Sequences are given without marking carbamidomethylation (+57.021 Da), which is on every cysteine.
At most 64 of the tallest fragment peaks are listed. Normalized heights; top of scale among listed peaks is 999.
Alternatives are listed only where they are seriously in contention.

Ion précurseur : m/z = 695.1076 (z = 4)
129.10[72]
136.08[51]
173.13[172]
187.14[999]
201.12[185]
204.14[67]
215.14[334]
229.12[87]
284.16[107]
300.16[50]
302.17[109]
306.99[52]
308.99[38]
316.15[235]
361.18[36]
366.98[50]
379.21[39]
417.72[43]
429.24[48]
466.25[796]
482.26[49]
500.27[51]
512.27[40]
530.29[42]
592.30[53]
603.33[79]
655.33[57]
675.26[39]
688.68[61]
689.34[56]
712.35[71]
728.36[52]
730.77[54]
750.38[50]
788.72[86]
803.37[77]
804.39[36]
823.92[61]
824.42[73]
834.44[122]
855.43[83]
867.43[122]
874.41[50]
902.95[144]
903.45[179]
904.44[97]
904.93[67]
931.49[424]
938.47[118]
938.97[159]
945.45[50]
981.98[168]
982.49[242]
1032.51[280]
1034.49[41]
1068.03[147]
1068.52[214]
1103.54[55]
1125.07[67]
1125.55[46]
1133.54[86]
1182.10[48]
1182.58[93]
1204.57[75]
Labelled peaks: {"y(1)-H2O": 129.10, "internal-LS-CO": 173.13, "a(2)": 187.14, "internal-LS": 201.12, "y(2)": 204.14, "b(2)": 215.14, "internal-LD": 229.12, "b(3)-H2O": 284.16, "internal-DLA": 300.16, "b(3)": 302.17, "y(3)-NH3": 316.15, "y(9)^2": 417.72, "internal-LSLD": 429.24, "y(10)^2": 466.25, "b(5)-H2O": 512.27, "b(5)": 530.29, "y(6)": 592.30, "y(22)^3": 688.68, "y(23)^3": 712.35, "y(17)^2": 823.92, "y(17)^2+i": 824.42, "y(9)": 834.44, "y(18)^2": 867.43, "y(19)^2": 902.95, "y(19)^2+i": 903.45, "y(10)": 931.49, "y(20)^2": 938.47, "y(20)^2+i": 938.97, "y(21)^2": 981.98, "y(21)^2+i": 982.49, "y(22)^2": 1032.51, "y(23)^2": 1068.03, "y(12)": 1103.54}
Peptide call: TLSLDLATSAASGMKVQGDPGGKTGTEGK - confident
PTMs: none
Elemental formula: C115H197N33O44S
Mass error: +3.6 ppm
Explained intensity: 75%
Taxon: Homo sapiens
Residues the ladder does not order: T1-L2, L4-D5, G13-Q17, G18-D19, G21-K23, T24-E27, G28-K29

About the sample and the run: The sample derives from Homo sapiens. The protease here was trypsin. The technique used to fragment the peptides was HCD.